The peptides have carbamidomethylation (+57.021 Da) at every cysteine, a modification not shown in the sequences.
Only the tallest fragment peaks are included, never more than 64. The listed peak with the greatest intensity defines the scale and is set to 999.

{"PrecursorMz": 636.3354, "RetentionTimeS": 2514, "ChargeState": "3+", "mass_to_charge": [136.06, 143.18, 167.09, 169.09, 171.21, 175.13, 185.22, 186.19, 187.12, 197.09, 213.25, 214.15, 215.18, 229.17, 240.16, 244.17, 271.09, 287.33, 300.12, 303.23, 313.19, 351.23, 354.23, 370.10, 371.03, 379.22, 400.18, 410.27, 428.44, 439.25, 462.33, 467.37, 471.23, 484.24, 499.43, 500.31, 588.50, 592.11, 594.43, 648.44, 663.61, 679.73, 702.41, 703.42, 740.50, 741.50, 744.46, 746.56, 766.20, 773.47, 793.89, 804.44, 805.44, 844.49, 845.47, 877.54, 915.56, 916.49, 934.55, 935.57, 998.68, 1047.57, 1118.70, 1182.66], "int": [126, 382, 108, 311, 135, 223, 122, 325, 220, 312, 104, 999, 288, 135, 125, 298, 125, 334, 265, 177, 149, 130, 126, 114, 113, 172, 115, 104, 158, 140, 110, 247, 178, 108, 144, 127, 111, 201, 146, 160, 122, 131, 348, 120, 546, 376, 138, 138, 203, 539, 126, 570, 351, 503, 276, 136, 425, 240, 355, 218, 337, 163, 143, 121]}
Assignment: VNVNGGAIAIGHPIGM(ox)SGAR
Estimated probability: 99%
Not ruled out: none
Molecular formula: C80H135N27O25S | Calculated mass: 1905.9843 Da | Error: +0.0 ppm | Matched intensity: 32% | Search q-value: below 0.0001 | Protein: Probable acetyl-CoA acetyltransferase (MSMEG_4920, A0R1Y7) | Location: 334-353 | Measured neutral mass: 1905.984 Da | Order not shown by the fragments: V1-N2, N4-G5, G6-I8, A9-I10, P13-I14, G15-S17, G18-A19
Fragment ions: 175.13 is y1, 303.23 is y3, 594.43 is y6, 804.44 is y8, 471.23 is y9++, 998.68 is y10, 1182.66 is y12, 214.15 is b2, 313.19 is b3, 484.24 is b5, 229.17 is y2-NH3, 197.09 is b2-NH3, 410.27 is b4-NH3, 793.89 is b17-H2O++, 186.19 is a2, 592.11 is y12++ or b13-H2O++, 648.44 is y13++ or b14-H2O++, 805.44 is y8 M+1

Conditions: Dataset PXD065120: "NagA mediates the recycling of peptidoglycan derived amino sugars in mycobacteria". Sample from Mycolicibacterium smegmatis. Recorded for this sample: material: whole cells; medium: Middlebrook 7H9; time: mid-exponential phase (OD600 0.8); genotype: nagA deletion mutant. The protein sample was treated with trypsin for digestion. The experiment used Orbitrap Fusion as its mass spectrometer. Fragment tolerance: 0.5 m/z.